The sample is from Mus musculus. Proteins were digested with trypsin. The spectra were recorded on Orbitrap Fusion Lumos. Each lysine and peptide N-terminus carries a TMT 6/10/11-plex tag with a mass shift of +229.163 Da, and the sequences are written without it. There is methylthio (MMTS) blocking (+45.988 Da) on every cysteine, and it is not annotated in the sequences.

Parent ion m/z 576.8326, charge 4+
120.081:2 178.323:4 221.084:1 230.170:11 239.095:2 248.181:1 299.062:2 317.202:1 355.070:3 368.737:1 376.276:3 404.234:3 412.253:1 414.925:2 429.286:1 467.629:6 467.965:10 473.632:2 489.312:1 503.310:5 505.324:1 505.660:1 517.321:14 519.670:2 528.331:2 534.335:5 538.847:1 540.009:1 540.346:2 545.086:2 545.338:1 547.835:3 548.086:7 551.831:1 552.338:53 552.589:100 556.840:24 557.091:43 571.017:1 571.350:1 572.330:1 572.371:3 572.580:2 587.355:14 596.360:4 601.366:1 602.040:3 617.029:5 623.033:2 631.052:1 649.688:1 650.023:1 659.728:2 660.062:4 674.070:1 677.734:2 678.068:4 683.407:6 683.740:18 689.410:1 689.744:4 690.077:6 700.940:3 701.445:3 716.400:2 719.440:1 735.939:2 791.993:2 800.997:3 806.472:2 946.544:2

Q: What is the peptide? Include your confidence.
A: SSPFKVS(ph)PLSFGRK
Est. probability: 0.99

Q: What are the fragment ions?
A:
- immonium F, 120.081
- tag ion, 230.170
- b1, 317.202
- y4^2+, 368.737
- y1, 376.276
- b2, 404.234
- y5^2+, 412.253
- b5^2+, 503.310
- y7^2+, 517.321
- y8-H3PO4^2+, 551.831
- prec-H3PO4^4+, 552.338
- prec-H3PO4^4+ isotope, 552.589
- prec-H2O^4+, 572.330
- y3-NH3, 572.371
- prec-NH3^4+, 572.580
- b7-H3PO4^2+, 587.355
- y9-H3PO4^2+, 601.366
- y4-NH3, 719.440
- b10-H3PO4^2+, 735.939
- y5-NH3, 806.472

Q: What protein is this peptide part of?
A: Caveolae-associated protein 2 (Cavin2, Q63918), residues 287 to 300.

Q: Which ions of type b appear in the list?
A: b1, b2 and b5.

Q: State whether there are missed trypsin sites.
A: Missed after K5 and R13; count 2.